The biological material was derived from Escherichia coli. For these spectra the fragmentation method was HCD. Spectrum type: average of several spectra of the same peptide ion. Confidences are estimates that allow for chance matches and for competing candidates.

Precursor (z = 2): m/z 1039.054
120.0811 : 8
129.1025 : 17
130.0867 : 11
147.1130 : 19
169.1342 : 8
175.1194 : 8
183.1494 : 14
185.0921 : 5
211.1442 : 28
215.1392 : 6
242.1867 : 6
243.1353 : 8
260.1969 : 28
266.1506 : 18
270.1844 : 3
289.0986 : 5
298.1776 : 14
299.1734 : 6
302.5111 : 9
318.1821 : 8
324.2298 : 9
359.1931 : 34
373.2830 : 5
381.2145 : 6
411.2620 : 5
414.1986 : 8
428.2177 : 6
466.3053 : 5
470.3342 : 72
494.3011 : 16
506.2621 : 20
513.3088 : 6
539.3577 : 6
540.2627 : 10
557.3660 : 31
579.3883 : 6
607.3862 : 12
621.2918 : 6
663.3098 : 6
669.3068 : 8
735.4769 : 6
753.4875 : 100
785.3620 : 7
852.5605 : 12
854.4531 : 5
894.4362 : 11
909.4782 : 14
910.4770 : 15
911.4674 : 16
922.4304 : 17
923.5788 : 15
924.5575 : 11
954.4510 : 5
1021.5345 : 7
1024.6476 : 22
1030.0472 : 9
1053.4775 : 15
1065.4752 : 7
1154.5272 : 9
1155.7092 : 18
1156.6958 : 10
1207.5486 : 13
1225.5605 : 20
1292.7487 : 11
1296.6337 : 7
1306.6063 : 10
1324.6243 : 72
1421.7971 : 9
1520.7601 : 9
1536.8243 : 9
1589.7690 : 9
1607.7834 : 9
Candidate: LEQGLDEHMTAVPVSPLIK
Posterior probability: 99%
Formula: C92H153N23O29S | Stretches of unproven order: L1-E2, Q3-G4, P13-V14
Peak annotations:
129.1025 y1-H2O
130.0867 y1-NH3
147.1130 y1
183.1494 internal PL-CO
185.0921 internal SP
211.1442 internal PL
215.1392 a2
242.1867 y2-H2O
243.1353 b2
260.1969 y2
298.1776 internal SPL
299.1734 internal QGL
324.2298 internal PLI
373.2830 y3
381.2145 internal PVSP
411.2620 internal SPLI
414.1986 internal QGLD
428.2177 b4
470.3342 y4
494.3011 internal PVSPL
539.3577 y5-H2O
557.3660 y5
607.3862 internal PVSPLI
735.4769 y7-H2O
753.4875 y7
785.3620 b7
852.5605 y8
894.4362 a8
909.4782 b17++
922.4304 b8
923.5788 y9
1024.6476 y10
1030.0472 p-H2O++
1053.4775 b9
1154.5272 b10
1155.7092 y11
1156.6958 y11 isotope
1207.5486 b11-H2O
1225.5605 b11
1292.7487 y12
1296.6337 a12
1306.6063 b12-H2O
1324.6243 b12
1421.7971 y13
1520.7601 b14
1536.8243 y14
1589.7690 b15-H2O
1607.7834 b15